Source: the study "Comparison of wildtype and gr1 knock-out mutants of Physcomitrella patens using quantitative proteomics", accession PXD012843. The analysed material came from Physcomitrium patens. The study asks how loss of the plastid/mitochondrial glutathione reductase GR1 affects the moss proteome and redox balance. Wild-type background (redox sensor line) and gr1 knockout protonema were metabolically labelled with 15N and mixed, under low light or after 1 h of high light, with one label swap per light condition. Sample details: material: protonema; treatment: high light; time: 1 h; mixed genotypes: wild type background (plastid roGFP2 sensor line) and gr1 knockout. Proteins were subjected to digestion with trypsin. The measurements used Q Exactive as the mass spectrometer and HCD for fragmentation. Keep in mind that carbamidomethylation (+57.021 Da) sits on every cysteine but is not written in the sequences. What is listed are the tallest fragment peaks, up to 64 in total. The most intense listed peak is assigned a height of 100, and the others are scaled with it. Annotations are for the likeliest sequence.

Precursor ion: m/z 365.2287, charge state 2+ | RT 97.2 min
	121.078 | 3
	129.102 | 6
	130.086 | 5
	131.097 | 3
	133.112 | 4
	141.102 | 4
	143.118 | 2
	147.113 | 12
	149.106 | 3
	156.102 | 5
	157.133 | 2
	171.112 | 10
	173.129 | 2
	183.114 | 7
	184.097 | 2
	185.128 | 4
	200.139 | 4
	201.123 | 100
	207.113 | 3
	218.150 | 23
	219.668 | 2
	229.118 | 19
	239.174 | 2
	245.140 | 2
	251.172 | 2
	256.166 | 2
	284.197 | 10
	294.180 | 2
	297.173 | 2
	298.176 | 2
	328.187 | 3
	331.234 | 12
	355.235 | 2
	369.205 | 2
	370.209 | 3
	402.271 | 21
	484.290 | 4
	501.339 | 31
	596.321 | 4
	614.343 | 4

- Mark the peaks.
  147.113	y1
218.150	y2
331.234	y3
402.271	y4
501.339	y5
251.172	y5^2
229.118	b2
328.187	b3
129.102	y1-H2O
130.086	y1-NH3
200.139	y2-H2O
201.123	a2
143.118	VA-CO internal
157.133	AL-CO internal
171.112	VA internal
185.128	AL internal
256.166	ALA internal
284.197	LVA internal
355.235	VALA internal

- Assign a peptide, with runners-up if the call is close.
  DLVALAK
Probability correct: 0.98
Not ruled out: none in contention